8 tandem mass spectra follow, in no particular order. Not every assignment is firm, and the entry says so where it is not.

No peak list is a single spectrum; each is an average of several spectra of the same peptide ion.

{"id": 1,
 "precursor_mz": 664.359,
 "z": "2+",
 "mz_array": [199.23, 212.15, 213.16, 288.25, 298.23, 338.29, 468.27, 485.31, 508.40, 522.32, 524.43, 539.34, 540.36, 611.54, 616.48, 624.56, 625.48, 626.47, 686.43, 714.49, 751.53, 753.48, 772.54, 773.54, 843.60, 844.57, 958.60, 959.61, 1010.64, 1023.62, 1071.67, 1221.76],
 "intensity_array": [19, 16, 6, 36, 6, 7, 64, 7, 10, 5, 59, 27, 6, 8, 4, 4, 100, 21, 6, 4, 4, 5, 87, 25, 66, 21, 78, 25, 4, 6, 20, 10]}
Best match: QQLDAFTHVLR 99%
Matched intensity: 86% | Bonds covered: 7 of 10
Peak identities: 288.25 y2, 524.43 y4, 625.48 y5, 772.54 y6, 843.60 y7, 958.60 y8, 1071.67 y9, 485.31 b4, 468.27 b4-NH3, 539.34 b5-NH3, 686.43 b6-NH3, 1023.62 b9-NH3, 540.36 b5-NH3 isotope, 626.47 y5 isotope, 773.54 y6 isotope, 844.57 y7 isotope, 959.61 y8 isotope

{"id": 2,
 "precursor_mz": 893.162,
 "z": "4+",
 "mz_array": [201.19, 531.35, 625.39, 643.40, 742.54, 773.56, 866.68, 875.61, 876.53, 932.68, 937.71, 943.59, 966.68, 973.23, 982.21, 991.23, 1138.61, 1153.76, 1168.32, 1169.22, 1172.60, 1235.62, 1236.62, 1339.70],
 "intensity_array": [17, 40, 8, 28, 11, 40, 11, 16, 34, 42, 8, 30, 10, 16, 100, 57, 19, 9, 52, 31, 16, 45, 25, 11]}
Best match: NVHQYPSQDSELATSHSVPQEPMSM[Oxidation]ELVQER 35%; or NVHQYPSQDSELATSHSVPQEPM[Oxidation]SMELVQER 25%; or none of these 40%
Positional isomers that this scan does not fully resolve.
Peak identities (best match): 531.35 y4, 773.56 y6, 1138.61 y9, 1235.62 y10, 643.40 b11++, 991.23 b18++, 1168.32 b21++, 625.39 b5-NH3, 932.68 b17-H2O++, 982.21 b18-H2O++, 1236.62 y10 isotope

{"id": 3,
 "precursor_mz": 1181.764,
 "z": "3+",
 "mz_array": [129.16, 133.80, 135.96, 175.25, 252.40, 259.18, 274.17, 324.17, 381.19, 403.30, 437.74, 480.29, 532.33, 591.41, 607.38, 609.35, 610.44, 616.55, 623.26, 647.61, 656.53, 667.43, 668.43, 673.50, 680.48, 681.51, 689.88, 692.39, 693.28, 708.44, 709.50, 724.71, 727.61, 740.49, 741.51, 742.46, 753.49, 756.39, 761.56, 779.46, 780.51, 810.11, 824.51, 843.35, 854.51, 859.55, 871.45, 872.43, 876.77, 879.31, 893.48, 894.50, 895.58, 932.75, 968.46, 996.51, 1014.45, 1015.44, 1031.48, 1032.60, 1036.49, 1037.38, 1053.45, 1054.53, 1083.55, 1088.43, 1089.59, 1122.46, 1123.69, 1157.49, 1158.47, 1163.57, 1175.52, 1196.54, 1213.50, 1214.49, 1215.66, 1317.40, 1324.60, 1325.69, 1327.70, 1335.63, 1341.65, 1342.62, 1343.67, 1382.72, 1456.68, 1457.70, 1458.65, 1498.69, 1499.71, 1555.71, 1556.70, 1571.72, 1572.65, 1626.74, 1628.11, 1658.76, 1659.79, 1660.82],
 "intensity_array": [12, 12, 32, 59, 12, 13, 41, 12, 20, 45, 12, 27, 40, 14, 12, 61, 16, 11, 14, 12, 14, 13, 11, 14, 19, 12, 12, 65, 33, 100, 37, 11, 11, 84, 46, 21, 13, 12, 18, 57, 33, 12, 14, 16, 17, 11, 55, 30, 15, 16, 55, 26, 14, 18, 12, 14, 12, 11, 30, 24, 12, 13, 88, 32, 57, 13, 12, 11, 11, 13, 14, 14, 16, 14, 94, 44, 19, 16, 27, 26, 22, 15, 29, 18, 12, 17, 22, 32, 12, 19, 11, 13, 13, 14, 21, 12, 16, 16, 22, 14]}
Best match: LDHNEVYC[Carbamidomethyl]GSC[Carbamidomethyl]YGAEESDDQ[Deamidated]C[Carbamidomethyl]C[Carbamidomethyl]NSC[Carbamidomethyl]EEVR 75%; or LDHNEVYC[Carbamidomethyl]GSC[Carbamidomethyl]YGAEESDDQC[Carbamidomethyl]C[Carbamidomethyl]N[Deamidated]SC[Carbamidomethyl]EEVR 25%
Positional isomers that this scan does not fully resolve.
Peak identities (best match): 175.25 y1, 274.17 y2, 403.30 y3, 532.33 y4, 692.39 y5, 779.46 y6, 893.48 y7, 1053.45 y8, 1213.50 y9, 607.38 y9++, 1457.70 y11, 1572.65 y12, 1659.79 y13, 480.29 b4, 609.35 b5, 708.44 b6, 871.45 b7, 1031.48 b8, 1088.43 b9, 1175.52 b10, 1335.63 b11, 1498.69 b12, 1555.71 b13, 1626.74 b14, 1036.49 y8-NH3, 591.41 b5-H2O, 1014.45 b8-NH3 or y17-H2O++, 135.96 Imm-Y, 610.44 b5 isotope, 693.28 y5 isotope, 709.50 b6 isotope, 780.51 y6 isotope, 872.43 b7 isotope, 894.50 y7 isotope, 1032.60 b8 isotope, 1054.53 y8 isotope, 1214.49 y9 isotope, 1458.65 y11 isotope, 1499.71 b12 isotope, 1556.70 b13 isotope, 1660.82 y13 isotope

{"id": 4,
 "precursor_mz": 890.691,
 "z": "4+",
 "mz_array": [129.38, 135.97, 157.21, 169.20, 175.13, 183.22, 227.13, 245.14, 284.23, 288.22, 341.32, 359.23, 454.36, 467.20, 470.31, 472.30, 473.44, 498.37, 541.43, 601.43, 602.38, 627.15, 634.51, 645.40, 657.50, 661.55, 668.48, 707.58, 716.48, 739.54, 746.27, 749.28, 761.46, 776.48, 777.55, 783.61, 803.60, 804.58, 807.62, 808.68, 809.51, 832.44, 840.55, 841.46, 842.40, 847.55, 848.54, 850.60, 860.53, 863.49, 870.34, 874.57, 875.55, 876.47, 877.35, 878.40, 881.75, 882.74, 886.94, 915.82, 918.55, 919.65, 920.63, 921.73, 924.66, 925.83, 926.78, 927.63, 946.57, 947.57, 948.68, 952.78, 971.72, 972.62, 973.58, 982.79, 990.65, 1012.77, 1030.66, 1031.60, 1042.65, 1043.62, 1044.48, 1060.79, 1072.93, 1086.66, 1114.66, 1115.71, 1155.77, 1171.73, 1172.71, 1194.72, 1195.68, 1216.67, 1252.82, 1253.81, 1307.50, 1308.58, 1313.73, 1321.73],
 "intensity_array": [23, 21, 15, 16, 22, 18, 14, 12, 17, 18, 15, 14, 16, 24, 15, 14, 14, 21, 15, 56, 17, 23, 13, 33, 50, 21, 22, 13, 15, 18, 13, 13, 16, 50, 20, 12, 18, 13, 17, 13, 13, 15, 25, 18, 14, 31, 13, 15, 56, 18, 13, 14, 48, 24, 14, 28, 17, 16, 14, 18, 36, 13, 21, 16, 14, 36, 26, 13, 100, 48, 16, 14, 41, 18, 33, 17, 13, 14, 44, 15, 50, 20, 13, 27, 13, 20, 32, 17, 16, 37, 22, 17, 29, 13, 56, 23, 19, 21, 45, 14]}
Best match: RDIMEMVAPAGPM[Oxidation]YQAGTLSGN[Deamidated]PLAMTAGIHTLK 75%; or RDIMEMVAPAGPM[Oxidation]YQ[Deamidated]AGTLSGNPLAMTAGIHTLK 20%
Positional isomers that this scan does not fully resolve.
Peak identities (best match): 498.37 y4, 668.48 y6, 739.54 y7, 840.55 y8, 971.72 y9, 1042.65 y10, 1155.77 y11, 1252.82 y12, 627.15 y12++, 863.49 y17++, 645.40 b5, 776.48 b6, 875.55 b7, 946.57 b8, 1114.66 b10, 1171.73 b11, 847.55 a7, 1086.66 a10, 777.55 b6 isotope, 876.47 b7 isotope, 947.57 b8 isotope, 972.62 y9 isotope, 1115.71 b10 isotope, 1172.71 b11 isotope, 1253.81 y12 isotope

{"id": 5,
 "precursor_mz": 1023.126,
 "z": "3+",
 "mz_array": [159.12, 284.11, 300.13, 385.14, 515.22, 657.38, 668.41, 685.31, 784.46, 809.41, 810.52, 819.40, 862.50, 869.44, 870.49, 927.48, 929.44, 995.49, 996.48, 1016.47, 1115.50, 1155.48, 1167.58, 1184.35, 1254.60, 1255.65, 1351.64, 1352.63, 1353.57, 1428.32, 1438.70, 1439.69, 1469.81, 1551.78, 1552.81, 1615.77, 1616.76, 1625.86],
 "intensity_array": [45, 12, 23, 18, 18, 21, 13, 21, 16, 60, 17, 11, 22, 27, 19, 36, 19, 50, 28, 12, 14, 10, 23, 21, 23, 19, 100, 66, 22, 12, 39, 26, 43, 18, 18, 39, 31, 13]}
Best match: LTNGEWTDTHC[Carbamidomethyl]QWSPSGDWIVFSSTR 90%
Matched intensity: 54% | Bonds covered: 9 of 25
Peak identities: 809.41 y7, 995.49 y8, 1167.58 y10, 1254.60 y11, 1351.64 y12, 1438.70 y13, 1184.35 y20++, 515.22 b5, 1155.48 b10, 1016.47 y17-H2O++, 159.12 Imm-W, 810.52 y7 isotope, 996.48 y8 isotope, 1255.65 y11 isotope, 1352.63 y12 isotope, 1439.69 y13 isotope

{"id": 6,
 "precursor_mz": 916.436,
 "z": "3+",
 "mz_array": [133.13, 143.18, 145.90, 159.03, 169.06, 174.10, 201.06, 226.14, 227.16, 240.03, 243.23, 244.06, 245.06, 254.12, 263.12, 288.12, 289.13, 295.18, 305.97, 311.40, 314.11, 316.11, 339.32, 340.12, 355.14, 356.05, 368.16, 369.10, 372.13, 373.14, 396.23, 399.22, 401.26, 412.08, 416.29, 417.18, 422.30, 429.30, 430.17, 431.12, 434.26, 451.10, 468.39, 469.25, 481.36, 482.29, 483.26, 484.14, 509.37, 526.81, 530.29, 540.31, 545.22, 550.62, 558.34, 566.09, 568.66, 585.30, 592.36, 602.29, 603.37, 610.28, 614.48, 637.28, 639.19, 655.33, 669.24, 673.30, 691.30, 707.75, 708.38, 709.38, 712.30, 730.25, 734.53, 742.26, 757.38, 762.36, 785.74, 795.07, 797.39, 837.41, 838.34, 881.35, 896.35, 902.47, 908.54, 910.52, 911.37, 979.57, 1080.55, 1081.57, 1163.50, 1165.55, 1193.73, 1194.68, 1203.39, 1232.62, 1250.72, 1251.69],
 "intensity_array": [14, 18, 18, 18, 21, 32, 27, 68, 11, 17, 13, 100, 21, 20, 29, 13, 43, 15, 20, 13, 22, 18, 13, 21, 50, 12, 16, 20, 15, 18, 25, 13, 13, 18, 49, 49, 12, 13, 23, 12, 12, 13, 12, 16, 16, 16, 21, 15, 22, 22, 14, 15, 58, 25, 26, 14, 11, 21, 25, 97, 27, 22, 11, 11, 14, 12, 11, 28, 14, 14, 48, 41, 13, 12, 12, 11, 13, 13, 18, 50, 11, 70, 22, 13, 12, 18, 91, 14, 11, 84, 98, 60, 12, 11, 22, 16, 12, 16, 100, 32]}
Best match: MDQQGAGGDAEVPAGLGLTAAEYEQLR 90%
Matched intensity: 33% | Bonds covered: 11 of 26
Peak identities: 288.12 y2, 416.29 y3, 545.22 y4, 708.38 y5, 837.41 y6, 908.54 y7, 979.57 y8, 1080.55 y9, 1193.73 y10, 1250.72 y11, 795.07 y15++, 399.22 y3-NH3, 1232.62 y11-H2O, 910.52 precursor-H2O+++, 838.34 y6 isotope, 1081.57 y9 isotope, 1194.68 y10 isotope, 1251.69 y11 isotope

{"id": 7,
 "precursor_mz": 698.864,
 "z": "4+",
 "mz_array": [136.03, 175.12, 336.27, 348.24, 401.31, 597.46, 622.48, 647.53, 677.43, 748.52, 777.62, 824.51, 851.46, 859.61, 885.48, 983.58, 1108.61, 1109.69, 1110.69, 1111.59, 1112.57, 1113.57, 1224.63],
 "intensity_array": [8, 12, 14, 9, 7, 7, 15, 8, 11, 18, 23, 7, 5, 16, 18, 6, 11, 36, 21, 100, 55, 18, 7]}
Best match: NPVLVVHVPAAAAGGGSAIPEHAEAESNK 90%
Matched intensity: 59% | Bonds covered: 8 of 28
Peak identities: 348.24 y3, 677.43 y6, 748.52 y7, 885.48 y8, 1111.59 y10, 1224.63 y11, 777.62 y16++, 622.48 b6, 1112.57 y10 isotope

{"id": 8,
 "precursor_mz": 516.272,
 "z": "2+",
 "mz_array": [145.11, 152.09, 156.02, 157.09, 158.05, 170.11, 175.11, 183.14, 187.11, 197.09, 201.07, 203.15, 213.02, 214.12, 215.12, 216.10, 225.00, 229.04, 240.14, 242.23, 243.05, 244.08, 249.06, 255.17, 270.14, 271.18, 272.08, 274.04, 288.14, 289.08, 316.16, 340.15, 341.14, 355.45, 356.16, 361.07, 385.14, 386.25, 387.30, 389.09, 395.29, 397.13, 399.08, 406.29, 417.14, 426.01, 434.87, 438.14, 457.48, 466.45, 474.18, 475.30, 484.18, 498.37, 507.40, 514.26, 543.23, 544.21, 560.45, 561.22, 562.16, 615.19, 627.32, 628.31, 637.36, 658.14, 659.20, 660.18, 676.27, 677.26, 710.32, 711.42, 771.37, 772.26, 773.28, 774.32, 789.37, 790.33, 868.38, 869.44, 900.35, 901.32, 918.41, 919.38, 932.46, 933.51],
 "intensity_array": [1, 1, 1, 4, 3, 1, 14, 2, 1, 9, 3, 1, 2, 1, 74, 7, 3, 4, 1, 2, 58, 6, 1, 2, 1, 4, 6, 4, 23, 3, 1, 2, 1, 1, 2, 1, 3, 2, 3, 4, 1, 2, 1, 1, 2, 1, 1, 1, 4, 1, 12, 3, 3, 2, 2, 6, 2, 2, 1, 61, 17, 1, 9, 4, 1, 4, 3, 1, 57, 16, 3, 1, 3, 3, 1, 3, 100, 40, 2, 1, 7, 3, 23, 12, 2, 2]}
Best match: LELDSGEIR 99%
Matched intensity: 77% | Bonds covered: 7 of 8
Peak identities: 175.11 y1, 288.14 y2, 474.18 y4, 561.22 y5, 676.27 y6, 789.37 y7, 918.41 y8, 243.05 b2, 356.16 b3, 157.09 y1-H2O, 271.18 y2-NH3, 544.21 y5-NH3, 771.37 y7-H2O, 900.35 y8-H2O, 225.00 b2-H2O, 215.12 a2, 507.40 precursor-H2O++, 475.30 y4 isotope, 562.16 y5 isotope, 677.26 y6 isotope, 790.33 y7 isotope, 919.38 y8 isotope

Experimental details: The sample comes from Zea mays. Peptides were fragmented with HCD. Fragment tolerance: 0.5 m/z.